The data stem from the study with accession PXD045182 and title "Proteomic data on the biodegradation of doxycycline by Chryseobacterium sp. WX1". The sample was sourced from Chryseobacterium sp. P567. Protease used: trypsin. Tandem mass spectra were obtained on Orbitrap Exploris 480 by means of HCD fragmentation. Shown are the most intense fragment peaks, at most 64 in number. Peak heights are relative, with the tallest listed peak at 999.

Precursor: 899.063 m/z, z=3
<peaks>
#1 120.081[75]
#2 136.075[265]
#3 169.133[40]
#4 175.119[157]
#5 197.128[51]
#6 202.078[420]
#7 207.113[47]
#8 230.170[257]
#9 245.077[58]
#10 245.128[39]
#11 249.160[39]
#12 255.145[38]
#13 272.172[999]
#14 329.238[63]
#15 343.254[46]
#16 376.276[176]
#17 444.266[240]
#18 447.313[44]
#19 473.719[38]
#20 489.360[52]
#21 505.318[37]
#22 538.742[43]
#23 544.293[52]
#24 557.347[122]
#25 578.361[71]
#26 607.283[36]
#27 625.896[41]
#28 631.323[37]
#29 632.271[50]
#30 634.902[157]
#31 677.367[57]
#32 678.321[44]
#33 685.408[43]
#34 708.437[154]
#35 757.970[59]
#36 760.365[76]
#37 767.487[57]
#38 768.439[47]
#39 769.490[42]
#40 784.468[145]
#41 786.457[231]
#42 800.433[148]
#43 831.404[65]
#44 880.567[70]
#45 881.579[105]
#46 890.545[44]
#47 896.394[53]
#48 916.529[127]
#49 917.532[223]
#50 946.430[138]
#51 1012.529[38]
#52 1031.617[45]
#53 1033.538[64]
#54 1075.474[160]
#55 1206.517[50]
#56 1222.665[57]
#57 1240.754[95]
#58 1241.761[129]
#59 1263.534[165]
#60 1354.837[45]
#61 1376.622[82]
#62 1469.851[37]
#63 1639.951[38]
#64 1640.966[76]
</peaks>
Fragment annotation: imm Y = 136.075, y1 = 175.119, cleaved tag = 230.170, y2-17 = 255.145, y2 = 272.172, b3 = 544.293, y5 = 607.283, b4 = 631.323, y6 = 678.321, b5 = 760.365, b6 = 831.404, y8 = 896.394, b7 = 946.430, b8 = 1075.474, b9 = 1206.517, b10 = 1263.534, b11 = 1376.622
Sequence: (tmt)-GQESEADEMGLYLM(ox)SMAGYDPR
Estimated confidence: 0.98
Elemental formula: C110[13C]4H176N27[15N]O41S3
Calculated monoisotopic mass: 2694.1814 Da
Matched intensity: 39%
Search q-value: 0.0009
From protein: M48 family peptidase (EU348_13420, A0A411DP76)
Protein positions: 194-215
Precursor neutral mass: 2694.167 Da
Residues whose order the peaks leave open: G1-E3, Y12-M14, S15-M16, G18-D20